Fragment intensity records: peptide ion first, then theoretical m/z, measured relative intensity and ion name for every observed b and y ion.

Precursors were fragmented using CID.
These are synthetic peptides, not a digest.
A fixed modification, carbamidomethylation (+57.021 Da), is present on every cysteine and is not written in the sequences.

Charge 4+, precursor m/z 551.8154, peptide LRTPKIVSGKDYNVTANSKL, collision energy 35
-----
633.357;100.00 "y6"
748.391;89.89 "y14^2"
698.857;70.65 "y13^2"
596.388;68.95 "b5"
524.635;67.77 "b14^3"
532.309;58.89 "y5"
649.022;48.07 "b18^3"
786.449;41.89 "b14^2"
355.240;36.50 "b6^2"
691.720;33.33 "b19^3"
404.774;32.03 "b7^2"
679.893;30.54 "b12^2"
476.801;27.10 "b9^2"
655.341;27.05 "y12^2"
736.915;26.78 "b13^2"
461.272;23.74 "y4"
536.958;22.28 "y15^3"
620.011;19.62 "b17^3"
697.723;18.54 "y19^3"
598.362;17.69 "b11^2"
732.425;15.55 "y7"
804.933;13.40 "y15^2"
499.263;13.04 "y14^3"
709.472;10.94 "b6"
317.182;10.91 "y6^2"
448.290;10.85 "b8^2"
872.491;10.63 "b16^2"
491.612;10.06 "b13^3"
581.997;9.74 "b16^3"
347.229;9.67 "y3"
558.318;9.53 "b15^3"
298.698;8.63 "b5^2"
299.196;8.63 "b8^3"
836.973;8.06 "b15^2"
612.007;7.53 "y17^3"
453.598;7.31 "b12^3"
846.468;7.09 "y8"
260.197;6.24 "y2"
468.293;5.81 "b4"
371.240;5.58 "b3"
270.185;5.25 "b7^3"
270.192;5.25 "b2"
626.830;5.11 "y11^2"
466.240;4.90 "y13^3"
973.029;4.39 "b18^2"
929.513;4.20 "b17^2"
366.716;3.97 "y7^2"
579.656;3.78 "y16^3"
418.223;3.38 "y11^3"
808.540;3.29 "b7"
437.230;3.27 "y12^3"
399.243;3.25 "b11^3"
186.124;3.06 "b3^2"
917.507;2.28 "y17^2"
1009.531;2.24 "y9"
231.140;1.78 "y4^2"
199.467;1.73 "b5^3"
1124.558;1.59 "y10"
266.658;0.99 "y5^2"
360.901;0.83 "b10^3"
318.203;0.78 "b9^3"
234.650;0.68 "b4^2"
952.594;0.43 "b9"
237.162;0.38 "b6^3"
1396.707;0.17 "y13"
1195.716;0.15 "b11"
174.118;0.15 "y3^2"
1252.653;0.14 "y11"
1358.779;0.13 "b12"
1080.689;0.10 "b10"
-----

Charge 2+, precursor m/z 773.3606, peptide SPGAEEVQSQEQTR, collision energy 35
-----
876.417;100.00 "y7"
748.358;90.19 "y6"
975.485;57.47 "y8"
1104.528;43.80 "y9"
729.845;34.08 "y13^2"
1233.571;32.96 "y10"
670.304;28.91 "b7"
533.268;27.37 "y4"
661.326;23.00 "y5"
798.363;19.17 "b8"
571.236;16.22 "b6"
404.225;12.56 "y3"
1361.629;11.29 "y12"
442.193;10.04 "b5"
1013.453;9.08 "b10"
1142.496;7.79 "b11"
1304.608;6.55 "y11"
313.151;6.40 "b4"
276.167;5.69 "y2"
885.395;5.47 "b9"
681.318;5.36 "y12^2"
1270.555;5.17 "b12"
1371.602;4.39 "b13"
242.114;3.58 "b3"
617.289;0.88 "y10^2"
1458.682;0.40 "y13"
488.246;0.36 "y8^2"
-----

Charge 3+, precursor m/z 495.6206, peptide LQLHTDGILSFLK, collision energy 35
-----
622.356;100.00 "y11^2"
613.332;63.33 "b11^2"
607.381;36.55 "y5"
354.687;22.85 "b6^2"
355.234;22.85 "b3"
686.385;22.31 "y12^2"
777.487;19.89 "y7"
242.150;19.42 "b2"
765.389;9.11 "b7"
878.473;7.96 "b8"
304.194;7.48 "y5^2"
565.814;6.95 "y10^2"
439.740;6.62 "b8^2"
407.265;4.63 "y3"
669.874;4.20 "b12^2"
993.562;4.19 "y9"
383.198;4.08 "b7^2"
260.197;3.95 "y2"
892.514;3.24 "y8"
360.736;2.61 "y6^2"
720.465;2.59 "y6"
297.174;2.36 "b5^2"
593.341;2.02 "b5"
539.798;1.16 "b10^2"
708.367;1.11 "b6"
147.113;0.97 "y1"
446.761;0.91 "y8^2"
246.650;0.89 "b4^2"
389.247;0.89 "y7^2"
247.652;0.55 "y4^2"
494.297;0.27 "y4"
991.557;0.22 "b9"
1225.658;0.20 "b11"
496.282;0.18 "b9^2"
1130.620;0.14 "y10"
1078.589;0.09 "b10"
204.136;0.02 "y3^2"
497.284;0.02 "y9^2"
-----

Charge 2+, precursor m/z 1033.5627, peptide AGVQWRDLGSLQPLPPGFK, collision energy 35
-----
1521.817;100.00 "b14"
545.308;71.63 "y5"
1311.680;42.82 "b12"
755.445;21.07 "y7"
813.400;14.78 "b7"
1183.622;12.73 "b11"
1253.725;9.53 "y12"
448.255;9.10 "y4"
969.533;8.56 "y17^2"
926.484;7.28 "b8"
1140.641;7.11 "y11"
983.506;5.25 "b9"
883.504;4.20 "y8"
855.970;4.15 "y15^2"
960.510;3.98 "b18^2"
996.588;3.58 "y9"
1368.752;3.41 "y13"
1083.620;3.38 "y10"
998.044;3.05 "y18^2"
919.999;2.95 "y16^2"
698.373;2.88 "b6"
1618.870;2.81 "b15"
1070.538;2.76 "b10"
658.392;2.53 "y6"
656.344;2.45 "b12^2"
1408.733;2.37 "b13"
351.203;2.11 "y3"
858.465;2.04 "b16^2"
886.976;2.02 "b17^2"
1524.853;1.95 "y14"
704.870;1.66 "b13^2"
762.930;1.56 "y14^2"
761.412;1.39 "b14^2"
627.366;1.01 "y12^2"
809.939;0.95 "b15^2"
1772.944;0.79 "b17"
1920.013;0.78 "b18"
535.773;0.74 "b10^2"
592.315;0.62 "b11^2"
542.272;0.57 "b5"
542.313;0.57 "y10^2"
1715.923;0.48 "b16"
1710.933;0.44 "y15"
356.193;0.27 "b4"
294.181;0.22 "y2"
492.257;0.13 "b9^2"
1838.991;0.05 "y16"
-----

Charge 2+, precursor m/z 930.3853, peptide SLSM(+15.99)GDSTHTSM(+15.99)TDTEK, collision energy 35
-----
830.327;100.00 "y15^2"
1253.531;50.24 "y11"
1065.452;49.68 "y9"
827.345;34.59 "y7"
377.203;33.30 "y3"
857.333;32.96 "b16^2"
1483.568;25.54 "b14"
1033.426;22.90 "b10"
607.239;20.23 "b6"
1166.499;16.70 "y10"
492.212;16.19 "b5"
492.230;16.19 "y4"
786.811;15.64 "y14^2"
1425.580;15.48 "y13"
593.278;15.08 "y5"
1368.541;14.73 "b13"
1368.558;14.73 "y12"
740.313;14.54 "y6"
713.294;10.80 "y13^2"
1267.493;10.45 "b12"
1120.458;5.67 "b11"
795.319;5.41 "b8"
1713.658;4.24 "b16"
684.774;4.05 "b13^2"
684.783;4.05 "y12^2"
627.269;3.74 "y11^2"
742.287;3.42 "b14^2"
792.811;3.29 "b15^2"
694.271;2.37 "b7"
517.216;2.15 "b10^2"
1659.647;2.10 "y15"
1584.615;1.56 "b15"
288.155;1.08 "b3"
276.155;0.92 "y2"
435.191;0.76 "b4"
464.700;0.66 "y8^2"
1572.615;0.52 "y14"
533.229;0.39 "y9^2"
634.250;0.36 "b12^2"
-----

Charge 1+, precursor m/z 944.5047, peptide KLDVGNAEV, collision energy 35
-----
827.426;100.00 "b8"
698.383;40.11 "b7"
456.282;17.16 "b4"
588.299;17.08 "y6"
627.346;14.93 "b6"
513.303;10.23 "b5"
816.410;7.65 "y8"
357.213;6.62 "b3"
703.326;6.51 "y7"
489.230;2.30 "y5"
432.209;1.11 "y4"
318.166;0.16 "y3"
-----

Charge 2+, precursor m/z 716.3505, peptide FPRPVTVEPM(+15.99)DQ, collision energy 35
-----
926.509;100.00 "b8"
506.192;67.09 "y4"
643.316;29.44 "b11^2"
797.467;23.14 "b7"
635.234;8.33 "y5"
597.351;6.56 "b5"
1170.598;6.23 "b10"
698.398;6.12 "b6"
1031.471;5.29 "y9"
1285.625;4.78 "b11"
245.128;3.81 "b2"
835.350;3.49 "y7"
585.802;3.30 "b10^2"
401.230;3.27 "b3"
409.139;2.55 "y3"
262.103;2.15 "y2"
734.303;1.02 "y6"
1023.562;0.93 "b9"
1187.573;0.71 "y10"
512.285;0.63 "b9^2"
1284.625;0.18 "y11"
463.758;0.17 "b8^2"
498.282;0.14 "b4"
399.237;0.05 "b7^2"
934.419;0.04 "y8"
-----

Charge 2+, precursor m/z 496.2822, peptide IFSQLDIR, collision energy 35
-----
731.405;100.00 "y6"
261.160;33.94 "b2"
288.203;28.20 "y2"
704.361;16.64 "b6"
516.314;8.39 "y4"
403.230;8.14 "y3"
878.473;5.67 "y7"
644.373;5.19 "y5"
589.334;4.65 "b5"
476.250;3.78 "b4"
348.192;3.19 "b3"
366.206;2.90 "y6^2"
817.445;2.64 "b7"
175.119;2.54 "y1"
439.740;2.42 "y7^2"
-----

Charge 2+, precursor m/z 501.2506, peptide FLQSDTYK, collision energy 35
-----
741.341;100.00 "y6"
613.283;32.03 "y5"
261.160;28.20 "b2"
389.218;9.00 "b3"
371.174;5.54 "y6^2"
854.425;4.25 "y7"
427.716;3.01 "y7^2"
411.224;2.99 "y3"
526.251;2.79 "y4"
855.388;2.37 "b7"
591.277;1.52 "b5"
476.250;1.25 "b4"
310.176;1.10 "y2"
692.325;0.44 "b6"
147.113;0.25 "y1"
263.629;0.02 "y4^2"
-----